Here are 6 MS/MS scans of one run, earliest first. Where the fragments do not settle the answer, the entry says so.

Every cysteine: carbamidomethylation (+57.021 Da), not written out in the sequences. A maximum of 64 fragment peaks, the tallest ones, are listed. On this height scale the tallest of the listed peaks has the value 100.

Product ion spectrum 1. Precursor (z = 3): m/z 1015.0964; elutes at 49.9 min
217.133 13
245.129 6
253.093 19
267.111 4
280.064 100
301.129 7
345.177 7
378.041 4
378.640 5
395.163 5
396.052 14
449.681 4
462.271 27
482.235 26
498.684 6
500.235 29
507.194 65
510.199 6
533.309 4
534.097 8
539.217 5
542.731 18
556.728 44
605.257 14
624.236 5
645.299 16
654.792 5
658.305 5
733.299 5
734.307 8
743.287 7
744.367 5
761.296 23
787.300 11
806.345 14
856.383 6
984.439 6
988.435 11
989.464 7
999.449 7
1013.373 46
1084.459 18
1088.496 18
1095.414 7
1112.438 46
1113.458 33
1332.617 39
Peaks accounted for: 217.133 int PF-CO, 245.129 int PF, 253.093 int HD, 267.111 int EH, 301.129 int YH, 345.177 y4-H3PO4, 395.163 b4, 449.681 b8^2, 482.235 y5-H3PO4, 498.684 b9-NH3^2, 500.235 int PVSTD, 507.194 b9^2, 510.199 b5, 556.728 b10^2, 605.257 b11^2, 624.236 b6, 645.299 y6-H3PO4, 654.792 b12^2, 733.299 a7, 734.307 a7 M+1, 743.287 y6, 744.367 y7-H3PO4, 761.296 b7, 806.345 b15^2, 1013.373 b9, 1084.459 a10, 1088.496 y10-H3PO4, 1095.414 b10-NH3, 1112.438 b10, 1332.617 y12-H3PO4
Best candidate: GAEHDNHHDVPVSTDPFSQEVYHGIS[Phospho]S via the M+2 peak, 65%; else GAEHDNHHDVPVSTDPFSQEVYHGISS[Phospho] via the M+2 peak, 30%
Protein's organism: Bacillus subtilis
Precursor neutral mass: 3042.267 Da (M+2 peak)

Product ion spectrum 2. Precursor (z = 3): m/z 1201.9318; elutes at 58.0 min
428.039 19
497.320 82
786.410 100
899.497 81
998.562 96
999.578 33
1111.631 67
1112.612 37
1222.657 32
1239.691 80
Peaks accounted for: 497.320 y4, 786.410 y7, 899.497 y8, 998.562 y9, 1111.631 y10, 1222.657 y11-NH3, 1239.691 y11
Best candidate: EQTQEEFFHTFNTLHEESKQIVISSDRPPK via the M+2 peak, 55%
Precursor neutral mass: 3602.774 Da (M+2 peak)

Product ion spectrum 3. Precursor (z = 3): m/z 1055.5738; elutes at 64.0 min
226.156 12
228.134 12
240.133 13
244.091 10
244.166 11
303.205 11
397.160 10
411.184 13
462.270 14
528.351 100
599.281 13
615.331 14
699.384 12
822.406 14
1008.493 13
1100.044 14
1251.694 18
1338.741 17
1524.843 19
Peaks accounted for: 226.156 int PK, 228.134 int LN, 303.205 y3, 411.184 int PPTD, 528.351 y5, 1251.694 y12, 1338.741 y13, 1524.843 y14
Best candidate: VIPPTDNKFAALNSAVWSGGSFIYVPKGVK via the M+2 peak, 55%
Precursor neutral mass: 3163.700 Da (M+2 peak)

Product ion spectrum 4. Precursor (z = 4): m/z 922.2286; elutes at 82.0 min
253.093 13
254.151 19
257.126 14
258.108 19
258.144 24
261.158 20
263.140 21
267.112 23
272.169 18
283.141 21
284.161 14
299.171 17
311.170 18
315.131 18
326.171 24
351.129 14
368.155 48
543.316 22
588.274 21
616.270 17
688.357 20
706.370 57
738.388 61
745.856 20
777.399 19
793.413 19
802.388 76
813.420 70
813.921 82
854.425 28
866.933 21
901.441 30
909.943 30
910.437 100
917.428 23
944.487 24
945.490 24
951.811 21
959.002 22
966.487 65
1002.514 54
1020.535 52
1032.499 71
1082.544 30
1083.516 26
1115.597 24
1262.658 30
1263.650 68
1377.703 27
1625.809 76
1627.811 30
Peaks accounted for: 588.274 a5, 616.270 b5, 745.856 b13^2, 802.388 b14^2, 901.441 b16-NH3^2, 909.943 b16^2, 966.487 b17^2, 1263.650 y11
Best candidate: VTDHYEGLRFNTGISQLMVFINEAYKATELPK via the M+1 peak, 60%
Precursor neutral mass: 3684.885 Da (M+1 peak)

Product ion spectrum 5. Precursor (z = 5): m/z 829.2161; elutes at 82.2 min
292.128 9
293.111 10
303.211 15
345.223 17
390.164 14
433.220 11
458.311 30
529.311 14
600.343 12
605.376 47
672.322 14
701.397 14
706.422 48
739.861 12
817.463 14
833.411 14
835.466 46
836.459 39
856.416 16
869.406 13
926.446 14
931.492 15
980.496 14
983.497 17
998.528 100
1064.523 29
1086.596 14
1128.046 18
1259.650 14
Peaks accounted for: 292.128 int YQ, 293.111 int YE, 345.223 y3, 458.311 y4, 605.376 y5, 706.422 y6, 817.463 y7-H2O, 835.466 y7, 869.406 b14^2, 998.528 y8, 1128.046 b18^2
Best candidate: MQEVSHEEIVDRFHLLYQLENGSWTVYETFLLGR via the M+3 peak, 50%; else MQEVSHEEIVDRFHLLYQLEN[Deamidated]GSWTVYETFLLGR via the M+2 peak, 10%
Precursor neutral mass: 4141.044 Da (M+3 peak)

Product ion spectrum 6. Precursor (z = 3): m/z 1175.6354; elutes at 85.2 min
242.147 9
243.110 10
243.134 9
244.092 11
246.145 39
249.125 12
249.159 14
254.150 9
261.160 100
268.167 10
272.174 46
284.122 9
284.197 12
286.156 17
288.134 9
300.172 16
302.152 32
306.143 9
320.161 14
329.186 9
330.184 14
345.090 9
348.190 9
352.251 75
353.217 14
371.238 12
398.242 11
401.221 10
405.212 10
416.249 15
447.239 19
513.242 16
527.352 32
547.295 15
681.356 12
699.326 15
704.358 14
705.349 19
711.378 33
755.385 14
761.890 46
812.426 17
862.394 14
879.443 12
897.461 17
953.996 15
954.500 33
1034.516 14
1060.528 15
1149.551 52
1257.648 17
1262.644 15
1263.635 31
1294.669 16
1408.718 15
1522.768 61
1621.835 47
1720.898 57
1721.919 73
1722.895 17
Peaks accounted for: 246.145 y3, 261.160 b2, 288.134 int FTG-H2O, 306.143 int FTG, 320.161 int GVY, 348.190 int FIS, 405.212 int FTGV, 416.249 y5, 447.239 int WIF, 513.242 int HFLD, 761.890 b12^2, 953.996 b15^2, 954.500 b15^2 M+1, 1294.669 b10, 1522.768 b12, 1621.835 b13, 1720.898 b14
Best candidate: IFISSLYWHFLDVVWIFIFTGVYLM[Oxidation]GLGGL via the M+2 peak, 85%
Chemical formula: C178H252N34O39S
Protein's organism: Bacillus subtilis
Precursor neutral mass: 3523.884 Da (M+2 peak)

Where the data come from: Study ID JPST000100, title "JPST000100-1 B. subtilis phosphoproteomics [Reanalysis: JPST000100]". Sample from Bacillus subtilis. Conditions of this sample: extract: phosphopeptide enrichment. Protease for the digest: trypsin. Mass spectrometer used: TripleTOF 5600.